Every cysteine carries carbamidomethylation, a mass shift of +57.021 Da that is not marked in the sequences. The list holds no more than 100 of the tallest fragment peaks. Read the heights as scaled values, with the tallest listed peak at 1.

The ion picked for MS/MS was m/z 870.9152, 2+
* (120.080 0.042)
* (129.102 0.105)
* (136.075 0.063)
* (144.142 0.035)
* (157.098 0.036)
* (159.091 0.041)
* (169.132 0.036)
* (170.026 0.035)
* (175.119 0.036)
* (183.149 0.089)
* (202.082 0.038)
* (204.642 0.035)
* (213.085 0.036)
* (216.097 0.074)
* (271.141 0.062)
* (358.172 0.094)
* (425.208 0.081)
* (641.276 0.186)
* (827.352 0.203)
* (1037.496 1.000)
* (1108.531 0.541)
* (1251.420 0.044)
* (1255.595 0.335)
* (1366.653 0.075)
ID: VGNSQFAPLWTDYDK, 99%
Modifications: none | Matched intensity: 90% | Backbone bonds with an ion: 9 of 14 | Protein's organism: Flavobacterium johnsoniae | Neutral mass: 1739.816 Da | Residues whose order the peaks leave open: V1-G2, P8-L9, T11-D12, Y13-K15
Ion assignments: 1037.496 -> y8; 1108.531 -> y9; 1255.595 -> y10; 827.352 -> y6; 641.276 -> y5; 129.102 -> a2; 358.172 -> b4; 425.208 -> y3; 1366.653 -> y11-NH3; 216.097 -> SQ internal; 136.075 -> imm(Y); 271.141 -> b3; 120.080 -> imm(F); 159.091 -> imm(W); 202.082 -> NS internal; 157.098 -> b2

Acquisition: Species sampled: Flavobacterium johnsoniae. Conditions of this sample: strain: CJ1827 (streptomycin-resistant derivative of ATCC 17061); material: cell lysate; medium: Casitone Yeast Extract (CYE); extract: anti-GFP co-immunoprecipitation after DSSO cross-linking. The digesting enzyme was trypsin. Acquired on Q Exactive Plus. Peaks come from MaxQuant's processed lists, in which most multiply charged fragments are given as 1+.